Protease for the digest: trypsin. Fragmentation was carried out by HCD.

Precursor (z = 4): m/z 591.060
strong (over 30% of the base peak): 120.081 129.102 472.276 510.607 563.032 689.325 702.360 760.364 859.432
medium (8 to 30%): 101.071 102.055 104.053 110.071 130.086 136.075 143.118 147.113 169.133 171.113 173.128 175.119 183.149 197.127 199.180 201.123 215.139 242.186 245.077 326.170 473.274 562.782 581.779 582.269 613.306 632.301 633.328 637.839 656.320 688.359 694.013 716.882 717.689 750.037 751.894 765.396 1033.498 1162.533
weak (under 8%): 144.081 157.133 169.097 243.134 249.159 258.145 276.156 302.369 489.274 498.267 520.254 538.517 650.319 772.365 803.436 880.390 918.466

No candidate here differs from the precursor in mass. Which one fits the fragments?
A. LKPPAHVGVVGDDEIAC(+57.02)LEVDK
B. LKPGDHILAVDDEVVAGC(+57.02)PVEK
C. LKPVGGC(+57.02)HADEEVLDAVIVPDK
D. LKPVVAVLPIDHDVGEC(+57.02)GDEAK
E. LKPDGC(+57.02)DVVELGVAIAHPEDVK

Answer: B
Number of matched b and y ions: 4 for A, 13 for B, 3 for C, 3 for D and 3 for E.

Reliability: 0.99
Peak assignments: {"immonium E": 102.055, "immonium H": 110.071, "y1-H2O": 129.102, "y1-NH3": 130.086, "y1": 147.113, "b2": 242.186, "y2-H2O": 258.145, "y2": 276.156, "int PVE": 326.170, "y4": 472.276, "b9²⁺": 473.274, "int PGDHI": 520.254, "y21⁴⁺": 562.782, "y21⁴⁺ isotope": 563.032, "y5": 632.301, "int PGDHIL": 633.328, "b12²⁺": 637.839, "y6": 689.325, "b13²⁺": 702.360, "y21³⁺": 750.037, "b14²⁺": 751.894, "y7": 760.364, "y8": 859.432}